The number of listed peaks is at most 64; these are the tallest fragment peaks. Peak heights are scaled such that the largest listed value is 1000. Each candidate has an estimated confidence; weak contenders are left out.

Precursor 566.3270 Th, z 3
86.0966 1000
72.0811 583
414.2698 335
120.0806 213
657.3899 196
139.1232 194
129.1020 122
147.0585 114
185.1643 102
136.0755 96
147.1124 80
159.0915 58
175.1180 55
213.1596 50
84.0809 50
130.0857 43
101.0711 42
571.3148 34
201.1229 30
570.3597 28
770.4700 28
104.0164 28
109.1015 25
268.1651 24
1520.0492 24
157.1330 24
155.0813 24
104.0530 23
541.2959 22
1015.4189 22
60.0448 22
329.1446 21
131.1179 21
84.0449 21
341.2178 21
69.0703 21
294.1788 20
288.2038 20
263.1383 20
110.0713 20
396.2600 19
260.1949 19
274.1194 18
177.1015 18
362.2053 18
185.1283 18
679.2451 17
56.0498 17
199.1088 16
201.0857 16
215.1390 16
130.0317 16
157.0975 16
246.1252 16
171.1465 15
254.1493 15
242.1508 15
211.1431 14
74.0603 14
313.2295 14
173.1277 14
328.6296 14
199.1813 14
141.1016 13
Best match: VLQEALC[Propionamide]VISGVPGLK, probability 99%
Precursor error: -0.1 ppm
Backbone bonds with an ion: 9 of 15
Observed mass: 1695.959 Da
Ions assigned:
60.0448  imm. S
72.0811  imm. V
74.0603  y1(2+)
84.0449  imm. E-H2O
84.0809  imm. K-NH3
86.0966  imm. L/I
101.0711  imm. Q
129.1020  y1-H2O
130.0857  y1-NH3
147.1124  y1
155.0813  int. PG
157.0975  int. GV
157.1330  int. AL-CO
173.1277  int. IS-CO
185.1283  int. AL
185.1643  a2
201.0857  int. EA
201.1229  int. IS
213.1596  b2
242.1508  int. LQ
246.1252  int. C[Propionamide]V-CO
254.1493  int. GVP
260.1949  y2
268.1651  int. PGL
274.1194  int. C[Propionamide]V
329.1446  int. QEA
341.2178  b3
396.2600  y4-H2O
414.2698  y4
541.2959  b5
570.3597  y6
657.3899  y7
770.4700  y8

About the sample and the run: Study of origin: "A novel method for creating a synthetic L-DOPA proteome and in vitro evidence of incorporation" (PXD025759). Organism: Homo sapiens. Sample details: strain: SH-SY5Y; material: cell lysate tryptic digest (pooled, untreated cells); treatment: none (unconverted control digest); dose: none. Digestion protease: trypsin. Acquired on Q Exactive.